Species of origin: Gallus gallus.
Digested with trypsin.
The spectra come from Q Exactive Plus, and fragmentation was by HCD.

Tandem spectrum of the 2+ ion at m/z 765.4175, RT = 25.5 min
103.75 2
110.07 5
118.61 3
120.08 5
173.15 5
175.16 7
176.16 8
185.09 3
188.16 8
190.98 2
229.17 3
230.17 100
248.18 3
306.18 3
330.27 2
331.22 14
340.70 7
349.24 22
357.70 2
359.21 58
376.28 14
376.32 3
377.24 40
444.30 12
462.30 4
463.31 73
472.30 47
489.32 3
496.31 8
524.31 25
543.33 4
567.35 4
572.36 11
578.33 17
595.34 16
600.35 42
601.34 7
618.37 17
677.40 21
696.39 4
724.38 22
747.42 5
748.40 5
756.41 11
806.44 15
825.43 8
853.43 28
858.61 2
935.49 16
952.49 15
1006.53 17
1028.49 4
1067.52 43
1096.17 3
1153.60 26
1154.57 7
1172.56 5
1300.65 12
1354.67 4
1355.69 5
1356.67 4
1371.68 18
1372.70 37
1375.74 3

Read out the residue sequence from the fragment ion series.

The precursor sits at m/z 765.4175 with charge 2+, so the neutral mass is 1528.820 Da.

y-ion ladder, read starting at the C-terminus, from H2O plus a proton (19.018):
y1 376.28: +357.26 = K(+229.16)
y2 463.31: +87.03 = S
y3 578.33: +115.02 = D
y4 677.40: +99.07 = V
y5 806.44: +129.04 = E
y6 935.49: +129.05 = E
y7 1006.53: +71.04 = A
y8 1153.60: +147.07 = F
From: last y ion; to: whole peptide (MH+); difference: 376.23 = F with the terminal +229.16

Take a proton (1.007) as the start and read the b series from the N-terminus:
b1 377.24: +376.23 = F with the terminal +229.16
b2 524.31: +147.07 = F
b3 595.34: +71.03 = A
b4 724.38: +129.04 = E
b5 853.43: +129.05 = E
b6 952.49: +99.06 = V
b7 1067.52: +115.03 = D
How far from the last b ion to MH+ minus water? 444.30 = a gap, perhaps K(+229.16) + S

The peptide in the match is [+229.1629]-FFAEEVDSK[+229.1629], at 1528.818 Da by calculation.

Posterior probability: 99%
Fragment assignments:
intact tag	230.17
y2	463.31
b7	1067.52
b1	377.24
b5	853.43
y8	1153.60
b2	524.31
b4	724.38
a1	349.24
y4	677.40
y7	1006.53
y3	578.33
b3	595.34
y6	935.49
y5	806.44
b6	952.49
y1	376.28
p-H2O²⁺	756.41
a2	496.31
Imm-F	120.08
a3	567.35
a4	696.39